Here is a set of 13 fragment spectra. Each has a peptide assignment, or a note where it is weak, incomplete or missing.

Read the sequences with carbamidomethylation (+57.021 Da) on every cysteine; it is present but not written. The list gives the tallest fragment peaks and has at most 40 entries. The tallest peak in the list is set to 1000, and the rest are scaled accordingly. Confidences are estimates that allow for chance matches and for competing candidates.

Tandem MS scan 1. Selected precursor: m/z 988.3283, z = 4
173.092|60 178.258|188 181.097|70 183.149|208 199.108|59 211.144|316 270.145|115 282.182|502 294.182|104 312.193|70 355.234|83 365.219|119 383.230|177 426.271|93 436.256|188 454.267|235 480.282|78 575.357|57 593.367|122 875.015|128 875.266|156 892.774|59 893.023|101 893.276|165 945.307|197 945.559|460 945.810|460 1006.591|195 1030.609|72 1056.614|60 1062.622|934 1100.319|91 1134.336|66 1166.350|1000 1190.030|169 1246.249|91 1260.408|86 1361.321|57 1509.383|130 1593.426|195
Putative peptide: TAPLAPTIPAPAEKTPVKKKAKKAGATAGKRKASGPPVSE
Conf.: 0.60
Ions assigned:
  173.092 b2
  181.097 int PT-18
  183.149 int PL-28
  199.108 int PT
  211.144 int PL
  270.145 b3
  282.182 int APL
  294.182 int PPV
  312.193 int PTI
  355.234 a4
  365.219 b4-18
  383.230 b4
  426.271 a5
  436.256 b5-18
  454.267 b5
  480.282 int PLAPT
  593.367 int PLAPTI
  945.307 y38(4+)
  945.559 y38(4+) M+1
  945.810 y38(4+) M+2
  1006.591 y30(3+)
  1062.622 y32(3+)
  1100.319 y33(3+)
  1166.350 y35(3+)
  1190.030 y36(3+)
  1246.249 y25(2+)
  1509.383 y30(2+)
  1593.426 y32(2+)

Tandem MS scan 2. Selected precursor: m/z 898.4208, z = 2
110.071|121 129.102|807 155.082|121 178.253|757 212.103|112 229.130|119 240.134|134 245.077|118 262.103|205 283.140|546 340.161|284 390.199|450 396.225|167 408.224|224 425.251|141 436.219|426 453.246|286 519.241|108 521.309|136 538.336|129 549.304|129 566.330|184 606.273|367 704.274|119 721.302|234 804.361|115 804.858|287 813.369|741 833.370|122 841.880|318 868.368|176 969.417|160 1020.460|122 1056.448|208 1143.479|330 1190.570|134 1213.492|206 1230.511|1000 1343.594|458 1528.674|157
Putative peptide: IGPGQLSSSTFDSEKNE
Conf.: 0.99
Share of listed intensity explained: 78% | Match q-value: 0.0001 | From protein: LIM domain and actin-binding protein 1 (LIMA1, Q9UHB6)
Ions assigned:
  155.082 int GP
  212.103 int GPG
  245.077 y2-17
  262.103 y2
  283.140 int PGQ
  340.161 int GPGQ
  390.199 y3
  396.225 int PGQL
  425.251 a5
  436.219 b5-17
  453.246 b5
  519.241 y4
  538.336 a6
  549.304 b6-17
  566.330 b6
  606.273 y5
  704.274 y6-17
  721.302 y6
  804.361 y15-18(2+)
  804.858 y15-17(2+)
  813.369 y15(2+)
  833.370 y16-17(2+)
  841.880 y16(2+)
  868.368 y7
  969.417 y8
  1056.448 y9
  1143.479 y10
  1190.570 b12
  1213.492 y11-17
  1230.511 y11
  1343.594 y12
  1528.674 y14

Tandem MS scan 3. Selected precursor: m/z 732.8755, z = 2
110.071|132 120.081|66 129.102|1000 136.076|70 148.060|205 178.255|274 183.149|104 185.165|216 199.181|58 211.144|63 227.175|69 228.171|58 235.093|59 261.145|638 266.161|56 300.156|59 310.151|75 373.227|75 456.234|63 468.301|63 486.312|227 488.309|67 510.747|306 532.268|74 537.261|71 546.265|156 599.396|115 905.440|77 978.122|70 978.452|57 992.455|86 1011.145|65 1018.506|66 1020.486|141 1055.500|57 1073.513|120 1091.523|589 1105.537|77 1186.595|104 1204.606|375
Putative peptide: VSKDSSTSLDAIIE
Conf.: 0.90
Share of listed intensity explained: 46% | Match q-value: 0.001 | From protein: N-acylneuraminate cytidylyltransferase (CMAS, Q8NFW8)
Ions assigned:
  148.060 y1
  199.181 int II-28
  227.175 int II
  261.145 y2
  300.156 int LDA
  510.747 b10(2+)
  537.261 b11-18(2+)
  546.265 b11(2+)
  1020.486 b10
  1073.513 b11-18
  1091.523 b11
  1186.595 b12-18
  1204.606 b12

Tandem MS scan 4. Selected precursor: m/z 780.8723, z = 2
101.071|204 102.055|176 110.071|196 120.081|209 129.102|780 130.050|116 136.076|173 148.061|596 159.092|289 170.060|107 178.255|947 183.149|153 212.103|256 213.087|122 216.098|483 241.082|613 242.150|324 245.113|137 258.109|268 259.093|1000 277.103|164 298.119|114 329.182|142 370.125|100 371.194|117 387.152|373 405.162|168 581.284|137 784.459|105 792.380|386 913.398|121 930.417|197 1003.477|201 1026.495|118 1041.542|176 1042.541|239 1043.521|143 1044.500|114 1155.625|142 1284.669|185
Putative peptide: SQLQDTQELLQEE
Conf.: 0.99
Share of listed intensity explained: 36% | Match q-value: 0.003
Ions assigned:
  101.071 Imm-Q
  102.055 Imm-E
  130.050 y1-18
  148.061 y1
  216.098 b2
  259.093 y2-18
  277.103 y2
  329.182 b3
  371.194 int QEL
  387.152 y3-18
  405.162 y3
  913.398 b8-17
  930.417 b8

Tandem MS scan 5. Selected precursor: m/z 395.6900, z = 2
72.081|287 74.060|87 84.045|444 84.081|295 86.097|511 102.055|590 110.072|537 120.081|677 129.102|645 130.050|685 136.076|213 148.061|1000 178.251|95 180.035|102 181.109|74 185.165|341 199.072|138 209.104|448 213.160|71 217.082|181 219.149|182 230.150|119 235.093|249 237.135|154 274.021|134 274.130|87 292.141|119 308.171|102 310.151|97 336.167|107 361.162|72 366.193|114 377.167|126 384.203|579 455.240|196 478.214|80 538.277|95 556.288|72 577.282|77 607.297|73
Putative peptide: FVHATSE
Conf.: 0.98
Share of listed intensity explained: 68% | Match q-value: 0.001 | From protein: Nucleolar MIF4G domain-containing protein 1 (NOM1, Q5C9Z4)
Ions assigned:
  72.081 Imm-V
  74.060 Imm-T
  84.045 Imm-E-18
  102.055 Imm-E
  110.072 Imm-H
  120.081 Imm-F
  130.050 y1-18
  148.061 y1
  181.109 int HA-28
  209.104 int HA
  217.082 y2-18
  219.149 a2
  235.093 y2
  237.135 int VH
  292.141 int HAT-18
  308.171 int VHA
  310.151 int HAT
  366.193 b3-18
  384.203 b3
  455.240 b4
  538.277 b5-18
  556.288 b5

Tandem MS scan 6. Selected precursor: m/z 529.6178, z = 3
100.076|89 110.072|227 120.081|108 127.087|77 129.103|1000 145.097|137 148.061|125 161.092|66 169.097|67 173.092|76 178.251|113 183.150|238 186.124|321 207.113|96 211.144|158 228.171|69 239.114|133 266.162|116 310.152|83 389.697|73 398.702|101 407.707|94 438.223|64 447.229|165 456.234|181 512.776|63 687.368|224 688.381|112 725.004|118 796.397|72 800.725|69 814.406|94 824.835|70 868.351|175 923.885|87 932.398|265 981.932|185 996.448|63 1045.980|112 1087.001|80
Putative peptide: NVGNDTKAVIKALDE
Conf.: 0.60
Ions assigned:
  148.061 y1
  186.124 a2
  687.368 y13(2+)
  688.381 y6

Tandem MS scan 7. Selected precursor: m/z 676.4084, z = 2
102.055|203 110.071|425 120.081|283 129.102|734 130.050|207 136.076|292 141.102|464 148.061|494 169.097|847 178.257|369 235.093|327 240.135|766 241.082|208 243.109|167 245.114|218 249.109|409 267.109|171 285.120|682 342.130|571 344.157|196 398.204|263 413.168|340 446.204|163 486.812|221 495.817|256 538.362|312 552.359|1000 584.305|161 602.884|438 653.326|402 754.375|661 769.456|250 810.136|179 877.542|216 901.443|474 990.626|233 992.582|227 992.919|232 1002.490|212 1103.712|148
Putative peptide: VAFRKFKLITE
Conf.: 0.90
Share of listed intensity explained: 28% | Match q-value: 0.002 | From protein: Small ribosomal subunit protein eS1 (RPS3A, P61247)
Ions assigned:
  102.055 Imm-E
  120.081 Imm-F
  130.050 y1-18
  148.061 y1
  249.109 y2
  486.812 b8-18(2+)
  495.817 b8(2+)
  552.359 b9(2+)
  602.884 b10(2+)
  877.542 b7
  990.626 b8
  1103.712 b9

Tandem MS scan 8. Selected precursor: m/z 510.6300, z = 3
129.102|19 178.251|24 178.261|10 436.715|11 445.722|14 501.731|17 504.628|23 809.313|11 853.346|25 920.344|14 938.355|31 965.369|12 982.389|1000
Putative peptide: ENLKTKKQQRKE
Conf.: 0.60
Ions assigned:
  504.628 p-18(3+)

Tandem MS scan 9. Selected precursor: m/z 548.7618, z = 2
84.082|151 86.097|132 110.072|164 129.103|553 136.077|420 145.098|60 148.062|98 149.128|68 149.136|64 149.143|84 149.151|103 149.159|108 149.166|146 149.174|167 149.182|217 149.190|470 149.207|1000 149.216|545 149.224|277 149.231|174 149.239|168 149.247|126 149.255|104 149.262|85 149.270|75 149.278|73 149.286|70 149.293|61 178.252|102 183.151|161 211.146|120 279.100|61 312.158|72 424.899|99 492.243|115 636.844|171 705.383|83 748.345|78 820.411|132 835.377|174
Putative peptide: [Acetyl]-AYDDSVKKE
Conf.: 0.80
Ions assigned:
  84.082 Imm-K-17
  136.077 Imm-Y
  148.062 y1
  492.243 y8(2+)
  705.383 y6
  820.411 y7

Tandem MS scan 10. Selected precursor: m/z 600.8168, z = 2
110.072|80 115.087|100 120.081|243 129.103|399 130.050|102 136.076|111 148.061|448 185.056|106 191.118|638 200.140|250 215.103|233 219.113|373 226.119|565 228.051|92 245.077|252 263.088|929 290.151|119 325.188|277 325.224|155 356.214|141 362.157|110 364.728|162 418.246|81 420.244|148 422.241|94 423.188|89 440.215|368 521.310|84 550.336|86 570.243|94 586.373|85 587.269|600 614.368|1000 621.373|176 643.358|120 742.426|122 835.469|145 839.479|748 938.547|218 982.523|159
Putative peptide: AFAKPVPQVDE
Conf.: 0.99
Share of listed intensity explained: 83% | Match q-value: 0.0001 | From protein: Something about silencing protein 10 (UTP3, Q9NQZ2)
Ions assigned:
  120.081 Imm-F
  130.050 y1-18
  148.061 y1
  191.118 a2
  200.140 int AK
  215.103 int VD
  219.113 b2
  226.119 int PQ
  245.077 y2-18
  263.088 y2
  290.151 b3
  325.188 int VPQ
  325.224 int KPV
  356.214 b7(2+)
  362.157 y3
  418.246 b4
  420.244 b8(2+)
  422.241 int PVPQ
  440.215 int PQVD
  521.310 int PVPQV
  570.243 y5-17
  586.373 a6
  587.269 y5
  614.368 b6
  839.479 b8
  938.547 b9
  982.523 y9

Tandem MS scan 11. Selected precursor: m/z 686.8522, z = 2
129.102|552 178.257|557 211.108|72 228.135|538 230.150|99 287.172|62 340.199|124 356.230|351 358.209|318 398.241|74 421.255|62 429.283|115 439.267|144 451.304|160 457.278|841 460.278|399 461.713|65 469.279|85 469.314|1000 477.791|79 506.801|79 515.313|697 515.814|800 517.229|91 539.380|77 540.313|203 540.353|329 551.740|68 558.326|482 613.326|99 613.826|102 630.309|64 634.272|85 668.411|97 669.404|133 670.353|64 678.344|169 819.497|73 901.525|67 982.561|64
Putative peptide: LAKVRNHYNEE
Conf.: 0.90
Share of listed intensity explained: 6% | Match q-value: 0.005 | From protein: Desmoplakin (DSP, P15924)
Ions assigned:
  613.326 b10(2+)
  613.826 b10(2+) M+1
  630.309 y10(2+)
  678.344 p-17(2+)
  819.497 b7
  982.561 b8

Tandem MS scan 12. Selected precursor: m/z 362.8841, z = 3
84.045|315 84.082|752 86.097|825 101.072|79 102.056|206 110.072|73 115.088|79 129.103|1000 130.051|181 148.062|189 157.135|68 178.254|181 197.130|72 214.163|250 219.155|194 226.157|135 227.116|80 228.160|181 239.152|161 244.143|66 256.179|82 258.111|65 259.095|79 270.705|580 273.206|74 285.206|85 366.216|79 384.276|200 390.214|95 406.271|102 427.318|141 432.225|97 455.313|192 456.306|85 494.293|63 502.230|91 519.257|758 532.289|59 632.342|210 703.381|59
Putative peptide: VRKALSRQE
Conf.: 0.99
Share of listed intensity explained: 65% | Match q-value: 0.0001 | From protein: Heterogeneous nuclear ribonucleoproteins A2/B1 (HNRNPA2B1, P22626)
Ions assigned:
  84.045 Imm-E-18
  84.082 Imm-K-17
  86.097 Imm-L/I
  101.072 Imm-Q
  102.056 Imm-E
  130.051 y1-18
  148.062 y1
  219.155 b4-18(2+)
  228.160 b4(2+)
  239.152 b2-17
  244.143 int SR
  256.179 b2
  258.111 y2-18
  259.095 y2-17
  285.206 int RK
  384.276 b3
  406.271 b7(2+)
  427.318 a4
  432.225 y3
  455.313 b4
  494.293 y8(2+)
  502.230 y4-17
  519.257 y4
  632.342 y5
  703.381 y6

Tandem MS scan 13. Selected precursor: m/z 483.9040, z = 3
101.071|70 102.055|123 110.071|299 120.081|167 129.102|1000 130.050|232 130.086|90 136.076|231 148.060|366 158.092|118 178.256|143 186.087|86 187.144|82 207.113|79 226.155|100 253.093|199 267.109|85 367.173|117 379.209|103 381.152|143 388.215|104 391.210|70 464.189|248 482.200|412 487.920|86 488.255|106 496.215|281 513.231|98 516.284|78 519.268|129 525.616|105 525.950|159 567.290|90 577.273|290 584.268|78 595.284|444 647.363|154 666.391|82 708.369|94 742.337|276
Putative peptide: DHQTLLSAAHEVE
Conf.: 0.99
Share of listed intensity explained: 51% | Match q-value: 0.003 | From protein: Ribosome biogenesis protein NOP53 (NOP53, Q9NZM5)
Ions assigned:
  101.071 Imm-Q
  102.055 Imm-E
  110.071 Imm-H
  130.050 y1-18
  148.060 y1
  253.093 b2
  267.109 int HE
  367.173 int HQT
  381.152 b3
  464.189 b4-18
  482.200 b4
  513.231 y4
  567.290 a5
  577.273 b5-18
  584.268 y5
  595.284 b5
  708.369 b6
  742.337 y7

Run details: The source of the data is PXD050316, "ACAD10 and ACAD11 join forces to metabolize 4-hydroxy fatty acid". The specimen is from Homo sapiens. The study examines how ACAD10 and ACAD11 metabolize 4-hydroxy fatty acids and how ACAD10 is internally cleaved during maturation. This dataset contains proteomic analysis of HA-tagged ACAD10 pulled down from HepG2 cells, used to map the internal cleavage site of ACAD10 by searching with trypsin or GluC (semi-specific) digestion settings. Conditions of this sample: material: cell lysate affinity pull-down; extract: anti-HA pull-down. Proteolytic enzyme: Glu-C. The fragmentation method was HCD, and the measurements were made on Orbitrap Fusion Lumos.